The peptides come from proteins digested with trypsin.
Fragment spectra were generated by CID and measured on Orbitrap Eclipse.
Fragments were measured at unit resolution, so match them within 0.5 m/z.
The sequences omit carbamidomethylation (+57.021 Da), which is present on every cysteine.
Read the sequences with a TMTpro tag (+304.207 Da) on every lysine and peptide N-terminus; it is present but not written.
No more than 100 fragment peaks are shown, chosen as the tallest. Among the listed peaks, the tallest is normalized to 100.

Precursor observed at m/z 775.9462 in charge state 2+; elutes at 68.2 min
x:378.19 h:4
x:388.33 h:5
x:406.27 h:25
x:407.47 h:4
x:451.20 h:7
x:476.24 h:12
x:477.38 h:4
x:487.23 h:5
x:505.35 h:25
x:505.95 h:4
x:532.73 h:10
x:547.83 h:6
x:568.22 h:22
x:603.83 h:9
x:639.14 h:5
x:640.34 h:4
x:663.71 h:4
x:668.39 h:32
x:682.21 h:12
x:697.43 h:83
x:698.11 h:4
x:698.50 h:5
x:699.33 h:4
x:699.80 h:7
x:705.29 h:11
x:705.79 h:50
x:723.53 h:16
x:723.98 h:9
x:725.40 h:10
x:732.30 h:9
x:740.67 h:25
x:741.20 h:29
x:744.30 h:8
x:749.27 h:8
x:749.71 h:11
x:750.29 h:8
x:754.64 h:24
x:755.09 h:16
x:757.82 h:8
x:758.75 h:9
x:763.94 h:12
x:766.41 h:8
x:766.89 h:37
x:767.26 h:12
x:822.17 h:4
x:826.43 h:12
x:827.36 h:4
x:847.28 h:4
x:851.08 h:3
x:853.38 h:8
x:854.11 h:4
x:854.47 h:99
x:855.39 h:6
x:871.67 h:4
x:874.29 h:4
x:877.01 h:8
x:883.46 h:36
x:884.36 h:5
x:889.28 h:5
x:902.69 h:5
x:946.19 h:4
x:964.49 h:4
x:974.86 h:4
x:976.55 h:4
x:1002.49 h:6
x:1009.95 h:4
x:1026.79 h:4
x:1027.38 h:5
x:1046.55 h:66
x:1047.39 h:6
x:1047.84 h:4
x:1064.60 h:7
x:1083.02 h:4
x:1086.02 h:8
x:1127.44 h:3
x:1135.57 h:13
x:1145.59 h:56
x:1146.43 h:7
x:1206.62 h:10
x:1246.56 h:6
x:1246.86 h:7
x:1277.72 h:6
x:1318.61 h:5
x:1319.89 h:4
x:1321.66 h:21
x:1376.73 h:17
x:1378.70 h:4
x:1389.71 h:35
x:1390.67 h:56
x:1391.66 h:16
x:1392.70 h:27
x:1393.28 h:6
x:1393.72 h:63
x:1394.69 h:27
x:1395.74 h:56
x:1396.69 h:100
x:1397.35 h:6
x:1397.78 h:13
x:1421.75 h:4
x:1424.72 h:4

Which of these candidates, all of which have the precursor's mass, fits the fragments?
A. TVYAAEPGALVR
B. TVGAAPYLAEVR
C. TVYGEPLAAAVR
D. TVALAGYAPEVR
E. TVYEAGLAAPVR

C = TVYGEPLAAAVR. Matches among the b and y ions: 9 for A, 9 for B, 16 for C, 6 for D and 10 for E.

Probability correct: 99%
Assignments:
* 697.43 = y7
* 826.43 = y8
* 883.46 = y9
* 1046.55 = y10
* 1145.59 = y11
* 406.27 = b1
* 505.35 = b2
* 668.39 = b3
* 725.40 = b4
* 854.47 = b5
* 1064.60 = b7
* 1135.57 = b8
* 1206.62 = b9
* 1277.72 = b10
* 1376.73 = b11
* 378.19 = a1
* 766.89 = parent-H2O^2
* 827.36 = y8 iso1
* 855.39 = b5 iso1
* 884.36 = y9 iso1
* 1047.39 = y10 iso1
* 1146.43 = y11 iso1